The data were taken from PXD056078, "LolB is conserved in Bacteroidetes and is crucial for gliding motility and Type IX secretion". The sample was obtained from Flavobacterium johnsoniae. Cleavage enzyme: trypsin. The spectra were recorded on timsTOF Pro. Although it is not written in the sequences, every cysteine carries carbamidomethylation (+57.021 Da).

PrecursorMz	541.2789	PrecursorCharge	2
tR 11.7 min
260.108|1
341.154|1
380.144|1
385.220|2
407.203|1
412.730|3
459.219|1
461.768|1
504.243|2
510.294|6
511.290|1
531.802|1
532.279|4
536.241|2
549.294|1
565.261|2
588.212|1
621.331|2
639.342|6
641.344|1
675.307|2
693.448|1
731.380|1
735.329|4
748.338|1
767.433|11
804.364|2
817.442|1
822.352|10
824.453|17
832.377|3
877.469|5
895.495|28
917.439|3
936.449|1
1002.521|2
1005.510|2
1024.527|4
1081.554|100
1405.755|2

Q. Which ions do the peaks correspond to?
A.
- 1081.554: prec
- 895.495: y8
- 824.453: y7
- 767.433: y6
- 822.352: b8
- 639.342: y5
- 510.294: y4
- 877.469: y8-H2O
- 1024.527: y9
- 735.329: b7
- 532.279: prec-H2O²⁺
- 412.730: y7²⁺
- 917.439: b9-H2O
- 804.364: b8-H2O
- 621.331: y5-H2O
- 459.219: b9-H2O²⁺
- 380.144: internal EYS

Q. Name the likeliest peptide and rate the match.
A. GEAGKEYSIK
Estimated confidence: 0.99

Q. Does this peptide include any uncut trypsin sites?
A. 1 found, after K5.